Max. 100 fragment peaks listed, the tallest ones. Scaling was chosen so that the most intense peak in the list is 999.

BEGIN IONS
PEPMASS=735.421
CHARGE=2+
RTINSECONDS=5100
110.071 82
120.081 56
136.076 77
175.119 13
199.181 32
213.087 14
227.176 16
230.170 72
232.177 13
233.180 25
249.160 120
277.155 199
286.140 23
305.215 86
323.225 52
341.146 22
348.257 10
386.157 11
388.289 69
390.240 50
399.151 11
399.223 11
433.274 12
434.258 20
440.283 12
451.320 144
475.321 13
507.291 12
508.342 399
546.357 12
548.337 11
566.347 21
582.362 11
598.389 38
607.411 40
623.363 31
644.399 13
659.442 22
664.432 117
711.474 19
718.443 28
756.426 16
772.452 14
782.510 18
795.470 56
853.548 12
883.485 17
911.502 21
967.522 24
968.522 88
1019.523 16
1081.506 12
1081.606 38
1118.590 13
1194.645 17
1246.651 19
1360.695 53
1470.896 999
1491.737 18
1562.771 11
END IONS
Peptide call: YIIIGDMGVGK[+304.2071]
Confidence: 0.99
Competing matches: none close
Molecular formula: C61[13C]7H113N13[15N]2O18S
Cleavages seen: 8 of 10
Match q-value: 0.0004
Source protein: Ras-related protein Rab-14 (Rab14, P61107)
Protein positions: 14-24
Protein's organism: Rattus norvegicus
Residues the ladder does not order: Y1-I2, G5-D6
Ions assigned:
451.320,y1+
508.342,y2+
607.411,y3+
664.432,y4+
795.470,y5+
967.522,y7+
277.155,b2+
390.240,b3+
1019.523,b10+
249.160,a2+
286.140,int(IGD)
399.223,int(IIGD)
136.076,imm(Y)
305.215,cleaved tag

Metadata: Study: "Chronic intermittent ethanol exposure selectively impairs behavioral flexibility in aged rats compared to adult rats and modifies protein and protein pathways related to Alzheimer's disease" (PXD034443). The sample derives from Rattus norvegicus. Experimental condition: material: hippocampus; time: young adult (8 weeks old at start); tmt mix: ethanol gavage and water gavage rats; fraction: 6. Digestion enzyme: trypsin. Source instrument: Q Exactive HF.